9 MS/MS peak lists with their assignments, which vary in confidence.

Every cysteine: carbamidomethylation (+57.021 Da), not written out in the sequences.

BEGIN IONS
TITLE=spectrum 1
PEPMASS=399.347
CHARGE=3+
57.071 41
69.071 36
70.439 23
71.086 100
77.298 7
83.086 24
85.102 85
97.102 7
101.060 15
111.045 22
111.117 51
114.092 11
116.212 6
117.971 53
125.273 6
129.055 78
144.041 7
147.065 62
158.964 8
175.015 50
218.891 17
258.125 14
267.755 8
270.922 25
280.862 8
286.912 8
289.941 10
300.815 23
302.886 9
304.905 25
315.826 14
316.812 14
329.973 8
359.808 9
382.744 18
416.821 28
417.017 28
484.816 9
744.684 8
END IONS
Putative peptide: unidentified
Observed mass: 1195.019 Da

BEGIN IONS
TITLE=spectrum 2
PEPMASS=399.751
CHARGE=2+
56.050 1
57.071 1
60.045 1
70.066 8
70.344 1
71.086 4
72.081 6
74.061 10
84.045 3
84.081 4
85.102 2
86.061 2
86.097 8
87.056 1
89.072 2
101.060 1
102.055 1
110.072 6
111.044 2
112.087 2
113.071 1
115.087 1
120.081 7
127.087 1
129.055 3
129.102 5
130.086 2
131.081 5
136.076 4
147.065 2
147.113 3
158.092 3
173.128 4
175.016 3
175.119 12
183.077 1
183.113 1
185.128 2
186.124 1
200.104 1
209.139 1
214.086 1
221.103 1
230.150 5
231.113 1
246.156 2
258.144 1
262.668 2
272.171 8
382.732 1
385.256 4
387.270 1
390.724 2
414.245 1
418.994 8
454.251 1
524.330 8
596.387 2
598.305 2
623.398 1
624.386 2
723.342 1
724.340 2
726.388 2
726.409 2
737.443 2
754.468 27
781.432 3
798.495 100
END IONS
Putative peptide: LSGRLPR 0.20; or SGLRPLR 0.15
The evidence is split between these peptides.
Observed mass: 797.487 Da
Peak assignments (top candidate): 60.045 (immonium S); 70.066 (immonium P); 86.097 (immonium L/I); 112.087 (immonium R-NH3); 158.092 (y1-NH3); 173.128 (a2); 175.119 (y1); 183.113 (b2-H2O); 230.150 (a3); 258.144 (b3); 262.668 (y4-NH3^2); 272.171 (y2); 385.256 (y3); 414.245 (b4); 524.330 (y4-NH3); 596.387 (a6); 624.386 (b6); 798.495 (parent)

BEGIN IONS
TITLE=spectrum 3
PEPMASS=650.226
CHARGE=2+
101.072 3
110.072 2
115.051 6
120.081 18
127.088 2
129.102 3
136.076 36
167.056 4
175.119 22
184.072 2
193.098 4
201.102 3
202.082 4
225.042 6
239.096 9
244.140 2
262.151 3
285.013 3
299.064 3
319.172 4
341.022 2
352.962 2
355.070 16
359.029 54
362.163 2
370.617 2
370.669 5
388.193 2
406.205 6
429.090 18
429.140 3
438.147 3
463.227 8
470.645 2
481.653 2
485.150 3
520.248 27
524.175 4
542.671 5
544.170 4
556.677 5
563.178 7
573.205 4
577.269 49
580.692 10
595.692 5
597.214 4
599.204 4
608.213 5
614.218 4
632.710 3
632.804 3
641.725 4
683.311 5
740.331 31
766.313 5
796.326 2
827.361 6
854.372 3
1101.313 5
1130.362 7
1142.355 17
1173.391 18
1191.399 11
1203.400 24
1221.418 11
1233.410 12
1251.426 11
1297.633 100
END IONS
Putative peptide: not identified
Observed mass: 1298.437 Da

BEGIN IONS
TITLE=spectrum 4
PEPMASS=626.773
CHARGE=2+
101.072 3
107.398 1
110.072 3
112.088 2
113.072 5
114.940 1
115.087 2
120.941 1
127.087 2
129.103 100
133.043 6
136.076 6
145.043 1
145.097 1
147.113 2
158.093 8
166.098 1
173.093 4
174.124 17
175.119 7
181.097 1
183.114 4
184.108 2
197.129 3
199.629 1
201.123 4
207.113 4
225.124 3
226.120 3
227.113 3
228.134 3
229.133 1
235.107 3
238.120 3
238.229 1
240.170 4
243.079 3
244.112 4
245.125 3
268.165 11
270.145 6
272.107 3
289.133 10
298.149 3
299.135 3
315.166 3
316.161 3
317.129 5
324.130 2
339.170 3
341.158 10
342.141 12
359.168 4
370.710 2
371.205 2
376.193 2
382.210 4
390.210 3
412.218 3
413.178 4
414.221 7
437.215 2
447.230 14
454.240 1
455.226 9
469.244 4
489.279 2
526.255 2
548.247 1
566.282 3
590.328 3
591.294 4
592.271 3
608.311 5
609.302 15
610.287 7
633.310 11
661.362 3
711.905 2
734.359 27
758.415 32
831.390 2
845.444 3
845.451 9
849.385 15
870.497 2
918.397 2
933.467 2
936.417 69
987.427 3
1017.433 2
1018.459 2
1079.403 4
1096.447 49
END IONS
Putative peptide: no confident match
Observed mass: 1251.531 Da

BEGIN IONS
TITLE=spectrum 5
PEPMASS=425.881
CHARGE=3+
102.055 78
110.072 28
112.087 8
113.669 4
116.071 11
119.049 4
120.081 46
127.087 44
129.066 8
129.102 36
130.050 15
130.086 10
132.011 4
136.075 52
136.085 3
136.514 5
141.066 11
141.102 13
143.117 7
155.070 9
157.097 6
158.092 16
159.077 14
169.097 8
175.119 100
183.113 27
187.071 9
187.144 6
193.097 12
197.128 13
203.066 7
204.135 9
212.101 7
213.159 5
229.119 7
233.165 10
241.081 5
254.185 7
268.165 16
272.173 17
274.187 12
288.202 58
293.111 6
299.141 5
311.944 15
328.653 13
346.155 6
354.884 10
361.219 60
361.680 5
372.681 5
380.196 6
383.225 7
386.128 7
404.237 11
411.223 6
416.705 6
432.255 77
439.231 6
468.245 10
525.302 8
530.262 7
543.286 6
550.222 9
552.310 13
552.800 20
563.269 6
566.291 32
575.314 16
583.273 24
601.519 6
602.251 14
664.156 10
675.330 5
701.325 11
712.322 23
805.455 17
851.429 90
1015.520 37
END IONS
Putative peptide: not identified
Observed mass: 1274.621 Da

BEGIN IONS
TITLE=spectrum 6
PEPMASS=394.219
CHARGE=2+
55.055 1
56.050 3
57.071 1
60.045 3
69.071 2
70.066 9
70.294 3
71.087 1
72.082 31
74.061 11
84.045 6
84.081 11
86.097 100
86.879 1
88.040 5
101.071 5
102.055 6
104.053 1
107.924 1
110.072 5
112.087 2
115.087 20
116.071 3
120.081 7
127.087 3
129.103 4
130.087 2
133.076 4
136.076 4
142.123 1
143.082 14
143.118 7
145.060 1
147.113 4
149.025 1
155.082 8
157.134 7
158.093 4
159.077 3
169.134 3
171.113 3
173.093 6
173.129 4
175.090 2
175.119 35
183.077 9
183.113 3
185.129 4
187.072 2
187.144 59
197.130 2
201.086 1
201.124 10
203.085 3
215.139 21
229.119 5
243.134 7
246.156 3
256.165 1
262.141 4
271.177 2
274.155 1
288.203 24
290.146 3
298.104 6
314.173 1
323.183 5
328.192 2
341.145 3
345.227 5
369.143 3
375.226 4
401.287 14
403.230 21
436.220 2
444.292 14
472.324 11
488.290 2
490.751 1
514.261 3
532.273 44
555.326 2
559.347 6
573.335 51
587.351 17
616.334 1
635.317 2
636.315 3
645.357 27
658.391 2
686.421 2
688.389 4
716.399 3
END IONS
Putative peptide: AAIEIDR 0.85
Calculated monoisotopic mass: 786.4236 Da | Explained intensity: 38% | Bonds covered: 6 of 6 | Protein: Large ribosomal subunit protein bL20 (rplT, Q9I0A2) | Observed mass: 786.423 Da
Peak assignments: 84.045 (immonium E-H2O); 86.097 (immonium L/I); 88.040 (immonium D); 102.055 (immonium E); 112.087 (immonium R-NH3); 115.087 (a2); 143.082 (b2); 158.093 (y1-NH3); 175.119 (y1); 256.165 (b3); 290.146 (y2); 314.173 (y5-H2O^2); 323.183 (y5^2); 403.230 (y3); 514.261 (y4-H2O); 532.273 (y4); 645.357 (y5); 716.399 (y6)

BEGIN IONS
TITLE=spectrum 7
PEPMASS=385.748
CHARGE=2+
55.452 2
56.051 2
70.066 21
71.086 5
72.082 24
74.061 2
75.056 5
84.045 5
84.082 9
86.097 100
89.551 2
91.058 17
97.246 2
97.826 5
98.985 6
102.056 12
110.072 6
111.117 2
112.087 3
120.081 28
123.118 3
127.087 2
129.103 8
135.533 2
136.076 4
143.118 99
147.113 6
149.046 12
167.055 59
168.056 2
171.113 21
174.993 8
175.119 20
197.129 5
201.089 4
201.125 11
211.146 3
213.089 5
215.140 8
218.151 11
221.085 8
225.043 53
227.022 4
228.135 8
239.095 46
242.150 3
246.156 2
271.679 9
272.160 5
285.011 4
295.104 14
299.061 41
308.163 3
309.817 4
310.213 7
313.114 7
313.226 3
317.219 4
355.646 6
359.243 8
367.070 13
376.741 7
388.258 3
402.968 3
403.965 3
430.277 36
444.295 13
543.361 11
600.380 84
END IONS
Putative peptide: GLGLAIAR 0.65; or GIGLALAR 0.10; or GIGLAIAR 0.10
I/L variants: identical fragment masses.
Observed mass: 769.481 Da
Peak assignments (top candidate): 86.097 (immonium L/I); 112.087 (immonium R-NH3); 143.118 (a2); 171.113 (b2); 175.119 (y1); 228.135 (b3); 242.150 (internal-GLA); 246.156 (y2); 359.243 (y3); 376.741 (parent-H2O^2); 430.277 (y4); 543.361 (y5); 600.380 (y6)

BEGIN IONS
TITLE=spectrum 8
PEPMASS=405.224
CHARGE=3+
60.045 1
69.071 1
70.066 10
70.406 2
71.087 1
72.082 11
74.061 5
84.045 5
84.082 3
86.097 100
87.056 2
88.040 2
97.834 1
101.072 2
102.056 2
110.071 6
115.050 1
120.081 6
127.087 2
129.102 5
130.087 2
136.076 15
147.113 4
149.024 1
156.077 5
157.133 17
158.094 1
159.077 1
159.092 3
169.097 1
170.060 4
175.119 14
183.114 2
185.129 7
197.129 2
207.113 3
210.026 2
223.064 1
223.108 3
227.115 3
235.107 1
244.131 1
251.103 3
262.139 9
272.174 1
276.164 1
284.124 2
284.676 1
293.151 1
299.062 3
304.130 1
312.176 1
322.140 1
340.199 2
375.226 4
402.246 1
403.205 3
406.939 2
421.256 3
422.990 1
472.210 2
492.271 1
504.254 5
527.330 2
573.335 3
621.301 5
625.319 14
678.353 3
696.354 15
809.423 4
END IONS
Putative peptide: none found
Observed mass: 1212.650 Da

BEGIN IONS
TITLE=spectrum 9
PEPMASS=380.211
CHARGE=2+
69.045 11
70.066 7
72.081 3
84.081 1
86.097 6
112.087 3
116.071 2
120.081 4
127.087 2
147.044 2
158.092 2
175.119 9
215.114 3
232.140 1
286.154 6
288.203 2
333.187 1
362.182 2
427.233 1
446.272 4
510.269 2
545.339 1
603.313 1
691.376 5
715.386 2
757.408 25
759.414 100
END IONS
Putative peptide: no confident match
Observed mass: 758.407 Da

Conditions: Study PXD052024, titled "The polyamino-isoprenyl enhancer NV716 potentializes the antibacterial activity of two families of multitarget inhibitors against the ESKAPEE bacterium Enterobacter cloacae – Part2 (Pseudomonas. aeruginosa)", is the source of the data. Sample organism: Pseudomonas aeruginosa BWHPSA046. Enzyme: trypsin. The data come from Q Exactive Plus. Where isotope peaks gave a fragment's charge, it was converted to its singly charged m/z.